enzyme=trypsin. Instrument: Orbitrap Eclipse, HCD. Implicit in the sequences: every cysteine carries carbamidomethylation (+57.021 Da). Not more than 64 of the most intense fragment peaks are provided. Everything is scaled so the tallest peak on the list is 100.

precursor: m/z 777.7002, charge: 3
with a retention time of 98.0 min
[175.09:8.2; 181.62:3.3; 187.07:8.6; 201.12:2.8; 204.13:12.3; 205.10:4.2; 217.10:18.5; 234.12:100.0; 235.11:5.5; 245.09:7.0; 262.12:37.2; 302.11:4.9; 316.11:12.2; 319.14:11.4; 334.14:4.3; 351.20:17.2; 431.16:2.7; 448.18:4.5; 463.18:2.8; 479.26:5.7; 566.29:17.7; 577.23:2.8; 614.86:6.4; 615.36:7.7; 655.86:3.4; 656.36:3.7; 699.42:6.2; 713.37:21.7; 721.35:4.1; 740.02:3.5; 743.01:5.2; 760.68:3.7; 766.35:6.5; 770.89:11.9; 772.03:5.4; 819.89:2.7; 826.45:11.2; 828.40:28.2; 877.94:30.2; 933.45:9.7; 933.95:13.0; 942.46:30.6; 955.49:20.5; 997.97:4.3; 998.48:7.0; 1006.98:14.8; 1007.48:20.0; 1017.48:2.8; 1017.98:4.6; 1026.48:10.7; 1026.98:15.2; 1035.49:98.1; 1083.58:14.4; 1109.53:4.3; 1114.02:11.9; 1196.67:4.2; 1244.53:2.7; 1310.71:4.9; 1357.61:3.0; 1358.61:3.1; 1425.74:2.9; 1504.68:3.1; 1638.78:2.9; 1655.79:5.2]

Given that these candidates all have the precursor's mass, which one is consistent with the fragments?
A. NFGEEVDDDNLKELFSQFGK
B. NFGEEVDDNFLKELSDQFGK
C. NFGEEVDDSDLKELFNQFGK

The peptide is NFGEEVDDDNLKELFSQFGK (A).

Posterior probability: 99%
Peak annotations: 187.07 (int GE), 204.13 (y2), 205.10 (int FG), 217.10 (int FS-H2O), 234.12 (a2), 235.11 (int FS), 245.09 (b2-NH3), 262.12 (b2), 302.11 (b3-NH3), 316.11 (int GEE), 319.14 (b3), 334.14 (int FGE), 351.20 (y3), 431.16 (b4-NH3), 448.18 (b4), 463.18 (int FGEE), 479.26 (y4), 566.29 (y5), 577.23 (b5), 655.86 (y11++), 656.36 (y11++ 13C), 713.37 (y6), 770.89 (y13++), 772.03 (parent-NH3+++), 819.89 (y14-NH3++), 826.45 (y7), 828.40 (y14++), 877.94 (y15++), 933.45 (y16-H2O++), 933.95 (y16-NH3++), 942.46 (y16++), 955.49 (y8), 997.97 (y17-H2O++), 998.48 (y17-H2O++ 13C), 1006.98 (y17++), 1007.48 (y17++ 13C), 1026.48 (y18-H2O++), 1026.98 (y18-NH3++), 1035.49 (y18++), 1083.58 (y9), 1196.67 (y10), 1310.71 (y11), 1425.74 (y12), 1638.78 (y14-NH3), 1655.79 (y14)